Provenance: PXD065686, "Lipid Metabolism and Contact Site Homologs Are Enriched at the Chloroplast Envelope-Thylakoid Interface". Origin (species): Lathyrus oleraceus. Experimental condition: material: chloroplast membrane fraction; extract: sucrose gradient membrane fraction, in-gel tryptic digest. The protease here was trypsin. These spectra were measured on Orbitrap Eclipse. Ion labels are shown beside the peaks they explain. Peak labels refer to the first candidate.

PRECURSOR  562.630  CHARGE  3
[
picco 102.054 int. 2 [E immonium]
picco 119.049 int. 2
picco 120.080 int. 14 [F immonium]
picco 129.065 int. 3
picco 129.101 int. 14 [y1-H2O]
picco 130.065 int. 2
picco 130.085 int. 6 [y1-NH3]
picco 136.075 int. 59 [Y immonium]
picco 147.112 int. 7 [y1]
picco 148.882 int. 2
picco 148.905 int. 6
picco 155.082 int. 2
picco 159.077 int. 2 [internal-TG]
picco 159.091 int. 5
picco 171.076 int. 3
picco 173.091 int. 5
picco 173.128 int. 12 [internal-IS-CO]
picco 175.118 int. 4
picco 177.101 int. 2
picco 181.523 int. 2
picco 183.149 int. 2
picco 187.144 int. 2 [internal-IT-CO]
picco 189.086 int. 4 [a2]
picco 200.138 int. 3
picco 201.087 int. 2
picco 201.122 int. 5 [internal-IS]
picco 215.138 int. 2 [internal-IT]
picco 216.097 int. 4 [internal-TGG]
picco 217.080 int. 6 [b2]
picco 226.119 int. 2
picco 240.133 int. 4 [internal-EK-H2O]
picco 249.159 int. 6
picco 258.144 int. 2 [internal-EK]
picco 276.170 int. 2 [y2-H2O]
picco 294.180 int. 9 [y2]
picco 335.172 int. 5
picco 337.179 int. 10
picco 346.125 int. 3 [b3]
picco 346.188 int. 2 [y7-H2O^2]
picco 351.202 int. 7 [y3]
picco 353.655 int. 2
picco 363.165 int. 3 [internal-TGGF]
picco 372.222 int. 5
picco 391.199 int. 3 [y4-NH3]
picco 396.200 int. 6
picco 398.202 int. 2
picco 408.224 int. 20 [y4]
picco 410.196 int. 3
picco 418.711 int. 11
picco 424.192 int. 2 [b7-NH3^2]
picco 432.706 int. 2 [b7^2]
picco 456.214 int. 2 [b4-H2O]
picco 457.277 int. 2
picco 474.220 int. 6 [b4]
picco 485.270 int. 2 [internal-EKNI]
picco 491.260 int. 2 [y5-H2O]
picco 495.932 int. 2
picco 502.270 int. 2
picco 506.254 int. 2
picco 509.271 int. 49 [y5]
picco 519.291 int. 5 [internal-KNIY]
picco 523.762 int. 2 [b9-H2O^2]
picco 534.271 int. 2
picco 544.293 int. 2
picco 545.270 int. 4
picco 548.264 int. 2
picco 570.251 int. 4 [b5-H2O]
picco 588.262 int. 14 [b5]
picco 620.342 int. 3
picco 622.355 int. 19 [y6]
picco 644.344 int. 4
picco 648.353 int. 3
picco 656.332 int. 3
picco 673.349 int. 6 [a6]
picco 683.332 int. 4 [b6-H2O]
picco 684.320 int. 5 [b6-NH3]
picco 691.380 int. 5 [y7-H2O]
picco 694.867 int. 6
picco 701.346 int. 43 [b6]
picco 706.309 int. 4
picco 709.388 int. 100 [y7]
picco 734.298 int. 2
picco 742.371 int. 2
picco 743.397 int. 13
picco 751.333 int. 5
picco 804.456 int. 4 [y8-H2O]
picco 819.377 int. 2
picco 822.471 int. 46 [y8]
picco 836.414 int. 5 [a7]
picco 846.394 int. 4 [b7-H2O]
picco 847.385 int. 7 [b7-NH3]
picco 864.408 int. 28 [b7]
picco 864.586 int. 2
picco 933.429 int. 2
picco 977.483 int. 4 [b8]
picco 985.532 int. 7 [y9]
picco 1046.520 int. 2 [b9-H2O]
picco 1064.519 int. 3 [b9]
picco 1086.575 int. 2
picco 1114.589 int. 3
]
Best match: TDEKNIYISITGGFK
Confidence: 0.99
Share of listed intensity explained: 77%
Bonds covered: 13 of 14
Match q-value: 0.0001
Protein match: Rieske domain-containing protein (KIW84_025467, A0A9D5BDL3)
Location: 176-190
Neutral mass: 1684.868 Da
Residues whose order the peaks leave open: T1-D2